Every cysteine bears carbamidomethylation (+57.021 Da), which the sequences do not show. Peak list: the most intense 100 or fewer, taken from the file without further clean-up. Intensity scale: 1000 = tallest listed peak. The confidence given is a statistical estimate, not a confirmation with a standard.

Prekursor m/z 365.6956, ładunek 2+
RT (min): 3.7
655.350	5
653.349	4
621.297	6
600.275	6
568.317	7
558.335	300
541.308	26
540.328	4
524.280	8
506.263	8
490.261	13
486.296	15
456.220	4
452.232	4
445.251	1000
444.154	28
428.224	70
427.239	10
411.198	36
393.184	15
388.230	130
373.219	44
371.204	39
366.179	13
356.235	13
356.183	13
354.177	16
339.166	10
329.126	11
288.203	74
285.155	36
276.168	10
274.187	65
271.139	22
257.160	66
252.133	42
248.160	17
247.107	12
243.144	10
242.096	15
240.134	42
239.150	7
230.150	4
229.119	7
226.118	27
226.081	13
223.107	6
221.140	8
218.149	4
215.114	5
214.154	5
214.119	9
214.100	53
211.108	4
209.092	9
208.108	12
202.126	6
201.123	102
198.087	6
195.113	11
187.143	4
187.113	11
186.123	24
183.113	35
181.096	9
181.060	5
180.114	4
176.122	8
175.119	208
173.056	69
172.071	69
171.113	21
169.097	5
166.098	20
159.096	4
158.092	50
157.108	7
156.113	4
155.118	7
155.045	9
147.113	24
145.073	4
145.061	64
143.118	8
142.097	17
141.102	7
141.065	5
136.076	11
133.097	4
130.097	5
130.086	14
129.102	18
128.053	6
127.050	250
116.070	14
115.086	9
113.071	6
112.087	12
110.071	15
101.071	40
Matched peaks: y1 175.12, y2 274.19, y3 388.23, y4 445.25, y5 558.34, b2 173.06, y1-H2O 157.11, y1-NH3 158.09, y2-NH3 257.16, y3-NH3 371.20, y4-H2O 427.24, y4-NH3 428.22, y5-NH3 541.31, y6-H2O 655.35, b2-H2O 155.05, a2 145.06, int. LG-CO 143.12, int. LG 171.11, int. GN 172.07, int. NV-CO 186.12, int. DL-CO 201.12, int. NV 214.12, int. DL 229.12, int. GNV 271.14, int. LGN 285.16, R-NH3 immonium 112.09, y1-NH3 isotope 159.10, y1 isotope 176.12, int. DL-CO isotope 202.13
Best match: GDLGNVR [98%]
Elemental formula: C29H51N11O11 | Calculated monoisotopic mass: 729.3770 Da | Precursor error: -0.4 ppm | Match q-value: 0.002 | Observed mass: 729.377 Da | Residues whose order the peaks leave open: G1-D2

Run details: The proteins were cleaved with trypsin. Instrument = Orbitrap Fusion Lumos.